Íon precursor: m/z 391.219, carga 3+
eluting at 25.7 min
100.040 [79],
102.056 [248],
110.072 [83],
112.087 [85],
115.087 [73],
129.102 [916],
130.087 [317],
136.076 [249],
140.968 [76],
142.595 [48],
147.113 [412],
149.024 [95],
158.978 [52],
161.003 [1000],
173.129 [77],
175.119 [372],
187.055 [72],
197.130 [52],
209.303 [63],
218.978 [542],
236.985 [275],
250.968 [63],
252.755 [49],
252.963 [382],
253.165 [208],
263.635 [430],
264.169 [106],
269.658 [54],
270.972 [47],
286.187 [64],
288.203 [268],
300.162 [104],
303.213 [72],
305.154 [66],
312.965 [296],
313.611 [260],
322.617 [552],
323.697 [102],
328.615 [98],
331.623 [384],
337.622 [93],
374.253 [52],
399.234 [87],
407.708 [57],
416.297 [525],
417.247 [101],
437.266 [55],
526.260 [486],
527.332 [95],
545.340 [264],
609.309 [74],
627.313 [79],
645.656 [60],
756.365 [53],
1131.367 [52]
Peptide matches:
1) (+26)-LRDDTELRK (prob. 65%)
Ion assignments:
  102.056 Imm-E
  112.087 Imm-R-17
  129.102 y1-18
  130.087 y1-17
  147.113 y1
  263.635 b4^2+
  264.169 y4-18^2+
  286.187 y2-17
  303.213 y2
  305.154 b5-18^2+
  323.697 y5^2+
  399.234 internal-ELR
  416.297 y3
  526.260 b4
  527.332 y4-18
  545.340 y4
  627.313 b5

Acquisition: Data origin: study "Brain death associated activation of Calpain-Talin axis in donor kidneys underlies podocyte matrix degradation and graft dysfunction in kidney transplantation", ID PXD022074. The biological source of the sample is Homo sapiens. Experimental condition: run type: fraction series; material: kidney cortex biopsy, pooled; fraction: gel slice 15. Proteins were digested with trypsin. MS/MS acquired on Q Exactive HF.